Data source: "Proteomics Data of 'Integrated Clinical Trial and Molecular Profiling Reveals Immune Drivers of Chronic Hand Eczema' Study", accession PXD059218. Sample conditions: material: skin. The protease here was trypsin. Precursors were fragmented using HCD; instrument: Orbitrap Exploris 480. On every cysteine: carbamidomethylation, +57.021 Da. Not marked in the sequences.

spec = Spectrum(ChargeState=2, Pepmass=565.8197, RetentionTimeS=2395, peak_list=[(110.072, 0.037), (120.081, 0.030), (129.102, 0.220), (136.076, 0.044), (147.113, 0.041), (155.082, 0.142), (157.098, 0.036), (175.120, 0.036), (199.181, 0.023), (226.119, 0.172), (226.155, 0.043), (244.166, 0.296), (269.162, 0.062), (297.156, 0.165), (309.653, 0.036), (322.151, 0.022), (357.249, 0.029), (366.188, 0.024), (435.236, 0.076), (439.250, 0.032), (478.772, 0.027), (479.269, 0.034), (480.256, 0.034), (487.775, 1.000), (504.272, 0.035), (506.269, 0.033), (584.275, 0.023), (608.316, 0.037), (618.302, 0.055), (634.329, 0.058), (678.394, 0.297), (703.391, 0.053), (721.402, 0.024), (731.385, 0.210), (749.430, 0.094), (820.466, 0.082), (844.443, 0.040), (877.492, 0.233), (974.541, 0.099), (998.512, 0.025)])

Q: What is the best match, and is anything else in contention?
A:
* GVPGAAPSHLPK (0.99)

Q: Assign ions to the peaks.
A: immonium H at 110.072; a2 at 129.102; y1 at 147.113; int. PG at 155.082; b2 at 157.098; int. PGA at 226.119; a3 at 226.155; y2 at 244.166; int. PGAA at 297.156; int. PSH at 322.151; y3 at 357.249; b6-H2O at 435.236; y9²⁺ at 439.250; y10-H2O²⁺ at 478.772; y10²⁺ at 487.775; y6 at 678.394; y7 at 749.430; y8 at 820.466; y9 at 877.492; y10 at 974.541

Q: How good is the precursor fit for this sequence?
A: By calculation the m/z is 565.8195, which means an error of +0.4 ppm.

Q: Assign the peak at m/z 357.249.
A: Peak at m/z 357.249, assigned y3: the last 3 residues (LPK), charge 1+.